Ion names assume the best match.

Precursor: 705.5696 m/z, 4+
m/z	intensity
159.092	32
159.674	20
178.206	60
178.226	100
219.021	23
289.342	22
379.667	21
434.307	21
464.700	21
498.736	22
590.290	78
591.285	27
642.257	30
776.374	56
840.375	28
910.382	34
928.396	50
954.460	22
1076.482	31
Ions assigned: 159.092 immonium W; 464.700 b9²⁺; 590.290 y5; 642.257 b6; 776.374 y6; 840.375 y14²⁺; 910.382 b9-H2O; 928.396 b9; 1076.482 y10
Interpretation: FNAHGDANTIVC(+57.02)NSK(+114.04)DGGAWGTEQR
Confidence in the match: 0.90
Modifications: carbamidomethylation on C12 and a diglycine remnant of ubiquitin on K15 | Elemental formula: C116H175N39O42S | Precursor error: +0.5 ppm | Bond coverage: 6 of 24 | From protein: Galectin-1 (LGALS1, P09382) | Location: 50-74 | Protein's organism: Homo sapiens | Neutral mass: 2818.249 Da

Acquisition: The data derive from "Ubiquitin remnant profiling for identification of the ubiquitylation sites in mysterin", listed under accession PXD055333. This one is from Homo sapiens. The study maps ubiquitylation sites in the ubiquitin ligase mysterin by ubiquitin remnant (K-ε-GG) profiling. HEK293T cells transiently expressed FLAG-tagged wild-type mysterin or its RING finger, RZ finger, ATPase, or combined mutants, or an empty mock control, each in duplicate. Recorded for this sample: strain: HEK293T; material: cells; genotype: mysterin ATPase mutant (K2426A/K2775A) overexpression; extract: K-ε-GG ubiquitin remnant peptide enrichment. Proteolysis was carried out with trypsin. Instrument = Orbitrap Fusion Lumos; fragmentation = HCD.